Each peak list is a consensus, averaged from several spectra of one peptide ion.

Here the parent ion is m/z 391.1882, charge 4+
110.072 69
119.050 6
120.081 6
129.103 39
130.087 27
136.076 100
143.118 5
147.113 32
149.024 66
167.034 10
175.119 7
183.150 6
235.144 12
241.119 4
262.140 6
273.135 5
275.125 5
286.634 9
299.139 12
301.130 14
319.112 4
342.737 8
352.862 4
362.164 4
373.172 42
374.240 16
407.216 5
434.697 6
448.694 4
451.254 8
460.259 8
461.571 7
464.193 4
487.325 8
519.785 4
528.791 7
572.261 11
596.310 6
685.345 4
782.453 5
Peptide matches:
* VYY(+79.97)HHTGHIGGIK, 0.45
* VY(+79.97)YHHTGHIGGIK, 0.45
Positional isomers that this scan does not fully resolve.
Source protein: Large ribosomal subunit protein uL13 (rplM, P0AA10)
Taxon: Escherichia coli
Fragment annotation for the first candidate:
110.072 69 imm(H)
119.050 6 unknown
120.081 6 unknown
129.103 39 y1-18
130.087 27 y1-17
136.076 100 imm(Y)
143.118 5 unknown
147.113 32 y1
149.024 66 unknown
167.034 10 unknown
175.119 7 unknown
183.150 6 unknown
235.144 12 a2
241.119 4 unknown
262.140 6 unknown
273.135 5 unknown
275.125 5 internal HH
286.634 9 unknown
299.139 12 unknown
301.130 14 unknown
319.112 4 unknown
342.737 8 unknown
352.862 4 y10^3
362.164 4 unknown
373.172 42 unknown
374.240 16 y4
407.216 5 unknown
434.697 6 unknown
448.694 4 unknown
451.254 8 y9-18^2
460.259 8 y9^2
461.571 7 unknown
464.193 4 unknown
487.325 8 y5
519.785 4 y10-18^2
528.791 7 y10^2
572.261 11 unknown
596.310 6 unknown
685.345 4 unknown
782.453 5 y8

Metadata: Sample origin: Escherichia coli. Fragmentation was done with HCD.